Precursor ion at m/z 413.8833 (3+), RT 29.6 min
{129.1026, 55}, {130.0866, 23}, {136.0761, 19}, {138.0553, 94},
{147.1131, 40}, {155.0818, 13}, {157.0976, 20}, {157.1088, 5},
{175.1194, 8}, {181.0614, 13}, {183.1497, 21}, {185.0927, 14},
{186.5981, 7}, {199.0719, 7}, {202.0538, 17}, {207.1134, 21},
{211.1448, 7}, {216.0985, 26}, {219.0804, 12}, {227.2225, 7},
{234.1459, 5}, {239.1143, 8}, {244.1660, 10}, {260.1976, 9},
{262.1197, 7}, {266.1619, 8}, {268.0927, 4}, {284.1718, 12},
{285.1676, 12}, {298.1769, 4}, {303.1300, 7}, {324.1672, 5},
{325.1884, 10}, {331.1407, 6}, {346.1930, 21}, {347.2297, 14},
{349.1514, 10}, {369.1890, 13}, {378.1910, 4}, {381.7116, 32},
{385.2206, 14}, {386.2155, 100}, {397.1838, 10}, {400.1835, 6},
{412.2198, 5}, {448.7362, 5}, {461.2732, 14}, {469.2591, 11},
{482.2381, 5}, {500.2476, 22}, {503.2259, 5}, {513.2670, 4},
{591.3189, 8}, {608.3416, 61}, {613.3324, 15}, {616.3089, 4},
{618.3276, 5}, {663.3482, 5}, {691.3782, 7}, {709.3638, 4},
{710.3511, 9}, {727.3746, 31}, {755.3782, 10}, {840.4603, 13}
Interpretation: SQSPINIDTHK, firm, 99%
Protein: Carbonic anhydrase (ca9, A0A8N7TDP2)
Precursor neutral mass: 1238.628 Da
Order taken from the database: S1-Q2
Explained peaks:
129.1026 → y1-H2O+
130.0866 → y1-NH3+
147.1131 → y1+
199.0719 → b2-NH3+
216.0985 → b2+
266.1619 → y2-H2O+
284.1718 → y2+
298.1769 → int SPI
303.1300 → b3+
325.1884 → int PIN
385.2206 → y3+
400.1835 → b4+
412.2198 → y7-NH3++
469.2591 → y8++
482.2381 → y4-H2O+
500.2476 → y4+
513.2670 → b5+
613.3324 → y5+
709.3638 → y6-H2O+
710.3511 → y6-NH3+
727.3746 → y6+
840.4603 → y7+

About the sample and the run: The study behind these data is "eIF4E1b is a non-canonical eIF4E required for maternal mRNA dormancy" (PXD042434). The sample was obtained from Danio rerio. The protease used was trypsin. Tandem mass spectra were obtained by HCD.